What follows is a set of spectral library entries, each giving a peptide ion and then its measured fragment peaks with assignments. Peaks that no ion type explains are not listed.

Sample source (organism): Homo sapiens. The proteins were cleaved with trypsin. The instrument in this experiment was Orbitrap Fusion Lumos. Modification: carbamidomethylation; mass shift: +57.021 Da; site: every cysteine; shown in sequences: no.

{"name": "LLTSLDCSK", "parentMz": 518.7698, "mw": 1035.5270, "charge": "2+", "mass_to_charge": [810.366, 199.180, 129.102, 709.319, 227.175, 147.112, 923.449, 509.204, 622.286, 394.175, 130.086, 133.043, 453.220, 234.145], "i": [999, 630, 392, 291, 221, 191, 130, 123, 116, 116, 89, 64, 56, 42], "ion": ["y7", "a2", "y1-H2O", "y6", "b2", "y1", "y8", "y4", "y5", "y3", "y1-NH3", "immonium C(cam)", "y8-H2O++", "y2"]}
Assignment confidence: secure

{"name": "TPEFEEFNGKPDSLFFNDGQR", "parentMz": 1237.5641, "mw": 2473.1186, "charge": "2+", "mass_to_charge": [1295.600, 360.198, 1083.517, 1480.714, 1229.049, 1594.749, 733.305, 604.260, 475.219, 1741.846, 736.344, 1179.531, 328.151, 883.396, 589.269, 1391.599, 1870.881, 586.252, 1423.689, 503.214, 277.117, 1577.719, 1228.568, 227.102, 175.118, 199.106], "i": [999, 379, 255, 253, 186, 168, 134, 132, 116, 114, 102, 102, 101, 87, 85, 83, 78, 68, 66, 65, 65, 64, 62, 62, 48, 45], "ion": ["y11", "y3", "y9", "y13", "parent-NH3++", "y14", "b6", "b5", "b4", "y15", "y6", "b10", "b3", "y7", "y5", "b12", "y16", "b5-H2O", "y12", "internal PEFE", "internal EF", "y14-NH3", "parent-H2O++", "internal PE", "y1", "b2"]}
Assignment confidence: secure